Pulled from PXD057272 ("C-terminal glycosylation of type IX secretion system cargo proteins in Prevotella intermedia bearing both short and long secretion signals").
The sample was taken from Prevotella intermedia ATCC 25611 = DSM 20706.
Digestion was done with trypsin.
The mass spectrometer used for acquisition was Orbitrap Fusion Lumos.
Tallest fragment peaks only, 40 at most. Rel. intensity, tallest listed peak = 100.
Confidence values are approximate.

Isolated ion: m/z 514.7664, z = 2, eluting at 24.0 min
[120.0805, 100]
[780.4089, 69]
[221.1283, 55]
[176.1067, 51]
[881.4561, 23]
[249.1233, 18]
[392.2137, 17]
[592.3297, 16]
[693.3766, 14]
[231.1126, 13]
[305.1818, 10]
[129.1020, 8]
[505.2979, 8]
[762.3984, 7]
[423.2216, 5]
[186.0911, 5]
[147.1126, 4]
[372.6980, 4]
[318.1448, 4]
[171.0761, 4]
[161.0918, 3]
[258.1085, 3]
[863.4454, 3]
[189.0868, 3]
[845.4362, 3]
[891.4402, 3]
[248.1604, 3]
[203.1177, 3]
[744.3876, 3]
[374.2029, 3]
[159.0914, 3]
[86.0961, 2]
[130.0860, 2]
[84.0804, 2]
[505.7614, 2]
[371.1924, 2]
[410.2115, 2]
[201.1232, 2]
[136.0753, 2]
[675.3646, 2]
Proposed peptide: FTSTSLSGTK
Confidence: almost certain, 99%
Modifications: none
Calculated mass: 1027.5186 Da
Explained intensity: 82%
Backbone bonds with an ion: 9 of 9
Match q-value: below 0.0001
Observed mass: 1027.518 Da
Order not shown by the fragments: none
Assigned peaks: {"imm. K-NH3": 84.0804, "imm. L/I": 86.0961, "imm. F": 120.0805, "y1-H2O": 129.1020, "y1-NH3": 130.0860, "y1": 147.1126, "internal-TS-CO": 161.0918, "internal-TS-H2O": 171.0761, "internal-TS": 189.0868, "internal-SL": 201.1232, "a2": 221.1283, "b2-H2O": 231.1126, "y2": 248.1604, "b2": 249.1233, "y3": 305.1818, "b3-H2O": 318.1448, "y4-H2O": 374.2029, "y4": 392.2137, "y5": 505.2979, "prec-H2O^2": 505.7614, "y6": 592.3297, "y7-H2O": 675.3646, "y7": 693.3766, "y8-H2O": 762.3984, "y8": 780.4089, "y9-H2O": 863.4454, "y9": 881.4561}